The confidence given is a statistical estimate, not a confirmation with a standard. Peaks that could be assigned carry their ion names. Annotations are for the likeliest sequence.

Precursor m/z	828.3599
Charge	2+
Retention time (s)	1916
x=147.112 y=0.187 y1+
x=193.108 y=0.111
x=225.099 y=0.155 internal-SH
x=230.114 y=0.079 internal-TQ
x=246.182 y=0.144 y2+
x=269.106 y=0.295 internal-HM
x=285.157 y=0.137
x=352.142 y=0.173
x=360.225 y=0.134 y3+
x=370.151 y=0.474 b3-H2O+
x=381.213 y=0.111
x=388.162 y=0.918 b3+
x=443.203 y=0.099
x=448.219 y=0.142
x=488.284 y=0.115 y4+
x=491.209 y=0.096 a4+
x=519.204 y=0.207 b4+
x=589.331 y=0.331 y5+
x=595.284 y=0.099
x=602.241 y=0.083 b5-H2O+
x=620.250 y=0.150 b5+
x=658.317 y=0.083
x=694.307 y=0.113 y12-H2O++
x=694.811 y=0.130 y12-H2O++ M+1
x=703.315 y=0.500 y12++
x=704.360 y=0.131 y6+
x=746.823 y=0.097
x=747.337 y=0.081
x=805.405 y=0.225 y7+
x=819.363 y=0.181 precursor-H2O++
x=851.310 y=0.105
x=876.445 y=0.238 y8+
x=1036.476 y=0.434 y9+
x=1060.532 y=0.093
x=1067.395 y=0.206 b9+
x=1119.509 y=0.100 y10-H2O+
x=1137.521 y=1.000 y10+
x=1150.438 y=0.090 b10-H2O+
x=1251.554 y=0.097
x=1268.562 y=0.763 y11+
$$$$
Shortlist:
1) YSHMTC(+57.02)ATDTQNVK	very high
PTMs: carbamidomethylation on C6; Molecular formula: C67H106N20O25S2; Monoisotopic mass: 1654.7079 Da; Matched intensity: 84%; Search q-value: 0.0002; Neutral mass: 1654.705 Da; Specificity: one end was not made by the enzyme; Order not fixed by the main ion series: Y1-S2

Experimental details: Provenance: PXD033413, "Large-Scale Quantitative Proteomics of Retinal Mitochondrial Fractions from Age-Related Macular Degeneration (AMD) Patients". Biological source: Homo sapiens. Sample conditions: material: retinal pigment epithelium, organelle-enriched fraction; clinical group: early AMD (Minnesota Grading System stage 2). The sample was digested using trypsin. Note that the instrument was Orbitrap Fusion Lumos.